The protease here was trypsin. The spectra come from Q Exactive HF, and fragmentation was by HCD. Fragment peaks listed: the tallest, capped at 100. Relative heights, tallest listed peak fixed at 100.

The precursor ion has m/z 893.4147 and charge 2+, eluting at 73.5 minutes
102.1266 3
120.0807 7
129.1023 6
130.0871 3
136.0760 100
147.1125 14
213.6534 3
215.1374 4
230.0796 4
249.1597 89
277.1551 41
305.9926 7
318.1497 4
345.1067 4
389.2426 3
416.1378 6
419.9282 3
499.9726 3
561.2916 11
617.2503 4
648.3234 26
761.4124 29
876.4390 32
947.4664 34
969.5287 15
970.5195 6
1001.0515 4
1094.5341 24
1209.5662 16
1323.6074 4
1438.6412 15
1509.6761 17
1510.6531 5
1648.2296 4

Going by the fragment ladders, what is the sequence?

Precursor neutral mass is 1784.815 Da (m/z 893.4147, charge state 2+).

Start at 19.018 (water plus a proton) and follow the y series from the C-terminus:
y1 147.1125: +128.0947 = K
y3 389.2426: +242.1301 = a gap, perhaps E + L/I, or K + N
y5 561.2916: +172.0490 = a gap, perhaps D + G
y6 648.3234: +87.0318 = S
y7 761.4124: +113.0890 = L/I
y8 876.4390: +115.0266 = D
y9 947.4664: +71.0274 = A
y10 1094.5341: +147.0677 = F
y11 1209.5662: +115.0321 = D
y12 1323.6074: +114.0412 = N
y13 1438.6412: +115.0338 = D
y14 1509.6761: +71.0349 = A
MH+ - last y ion: 276.15 = a gap, perhaps L/I + Y

Result: [gap 276.15]ADNDFADLS[gap 172.0490][gap 242.1301]K, incomplete where a mass is shown. L = Leu or Ile.

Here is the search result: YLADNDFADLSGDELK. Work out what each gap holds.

276.15: YL, 276.147 by calculation
172.0490: GD, 172.048 by calculation
242.1301: EL, 242.127 by calculation
The peptide's calculated mass is 1784.810 Da.

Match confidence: 0.99
Identified fragments: 136.0760 -> immonium Y | 249.1597 -> a2 | 277.1551 -> b2 | 947.4664 -> y9 | 876.4390 -> y8 | 761.4124 -> y7 | 648.3234 -> y6 | 1094.5341 -> y10 | 1509.6761 -> y14 | 1209.5662 -> y11 | 1438.6412 -> y13 | 147.1125 -> y1 | 561.2916 -> y5 | 120.0807 -> immonium F | 129.1023 -> y1-H2O | 345.1067 -> DND internal | 1323.6074 -> y12 | 230.0796 -> DN internal | 389.2426 -> y3 | 130.0871 -> y1-NH3